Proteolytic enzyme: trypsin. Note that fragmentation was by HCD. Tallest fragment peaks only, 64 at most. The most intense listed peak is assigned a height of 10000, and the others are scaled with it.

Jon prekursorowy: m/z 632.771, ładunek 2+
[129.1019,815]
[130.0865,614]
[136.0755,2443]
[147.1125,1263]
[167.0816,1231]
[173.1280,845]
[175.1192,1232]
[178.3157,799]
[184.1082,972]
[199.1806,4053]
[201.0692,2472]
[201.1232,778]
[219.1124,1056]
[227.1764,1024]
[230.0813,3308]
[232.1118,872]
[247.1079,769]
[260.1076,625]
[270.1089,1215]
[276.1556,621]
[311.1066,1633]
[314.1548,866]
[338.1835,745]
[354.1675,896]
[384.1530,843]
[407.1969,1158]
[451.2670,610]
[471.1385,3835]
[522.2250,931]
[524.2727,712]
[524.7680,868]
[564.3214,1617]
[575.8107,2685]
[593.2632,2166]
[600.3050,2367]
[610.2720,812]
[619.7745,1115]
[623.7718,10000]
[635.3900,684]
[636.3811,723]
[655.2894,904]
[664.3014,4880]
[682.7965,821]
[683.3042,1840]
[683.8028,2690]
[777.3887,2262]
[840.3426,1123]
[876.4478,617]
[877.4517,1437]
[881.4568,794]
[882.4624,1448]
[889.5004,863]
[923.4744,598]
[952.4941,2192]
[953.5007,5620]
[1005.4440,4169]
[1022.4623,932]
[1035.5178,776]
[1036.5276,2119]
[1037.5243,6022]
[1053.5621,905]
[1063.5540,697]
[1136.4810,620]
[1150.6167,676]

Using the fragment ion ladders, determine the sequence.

Taking the precursor at m/z 632.771 with its charge of 2+, we get a neutral mass of 1263.527 Da.

y series, read from the C-terminus, starting from water plus a proton (19.018):
y1 147.1125: +128.0947 = K
y2 276.1556: +129.0431 = E
y3 407.1969: +131.0413 = M
y4 522.2250: +115.0281 = D
y5 593.2632: +71.0382 = A
y6 664.3014: +71.0382 = A
y7 777.3887: +113.0873 = L/I
y8 1005.4440: +228.0553 = C(+125.05)
y9 1136.4810: +131.0370 = M
Last y -> MH+ (whole peptide): 128.05 = Q

Record: peptide QMC[+125.0477]IAADMEK, matched; mass 1263.530 Da, calculated. Note that the steps do not separate L from I.

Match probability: 99%
Assignments: 129.1019 -> y1-H2O, 130.0865 -> y1-NH3, 147.1125 -> y1, 232.1118 -> a2, 260.1076 -> b2, 276.1556 -> y2, 407.1969 -> y3, 471.1385 -> b3-NH3, 522.2250 -> y4, 593.2632 -> y5, 623.7718 -> precursor-H2O 2+, 664.3014 -> y6, 777.3887 -> y7, 840.3426 -> b7-H2O, 1005.4440 -> y8, 1136.4810 -> y9